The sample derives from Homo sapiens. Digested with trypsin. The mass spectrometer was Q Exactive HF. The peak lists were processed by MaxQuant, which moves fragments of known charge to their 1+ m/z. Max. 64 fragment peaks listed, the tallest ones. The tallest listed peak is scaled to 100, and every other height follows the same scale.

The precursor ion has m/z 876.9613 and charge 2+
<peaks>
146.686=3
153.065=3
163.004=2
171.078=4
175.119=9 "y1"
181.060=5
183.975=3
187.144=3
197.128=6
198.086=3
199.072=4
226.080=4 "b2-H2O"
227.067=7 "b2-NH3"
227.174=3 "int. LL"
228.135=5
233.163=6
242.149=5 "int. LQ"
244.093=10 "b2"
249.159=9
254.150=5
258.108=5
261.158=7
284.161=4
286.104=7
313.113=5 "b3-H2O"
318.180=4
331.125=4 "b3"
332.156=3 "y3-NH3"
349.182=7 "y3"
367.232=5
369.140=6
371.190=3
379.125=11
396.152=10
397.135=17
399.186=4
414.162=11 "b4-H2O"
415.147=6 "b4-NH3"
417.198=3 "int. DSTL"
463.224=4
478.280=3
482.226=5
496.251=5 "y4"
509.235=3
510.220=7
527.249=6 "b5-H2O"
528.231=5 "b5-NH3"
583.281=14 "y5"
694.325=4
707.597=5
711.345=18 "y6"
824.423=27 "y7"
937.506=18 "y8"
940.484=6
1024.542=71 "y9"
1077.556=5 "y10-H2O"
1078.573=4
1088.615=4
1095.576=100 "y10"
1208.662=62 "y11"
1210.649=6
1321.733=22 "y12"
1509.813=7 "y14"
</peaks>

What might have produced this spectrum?
QDSTLLASLLQSFSSR
Confidence in the match: 99%
Lower-ranked matches: nothing close

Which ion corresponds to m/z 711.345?
The ion y6 accounts for m/z 711.345: the last 6 residues (QSFSSR), charge 1+.

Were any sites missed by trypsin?
No site was missed.

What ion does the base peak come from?
The peak at m/z 1095.576 comes from y10, that is, the last 10 residues (ASLLQSFSSR), charge 1+.

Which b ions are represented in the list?
b2 and b3.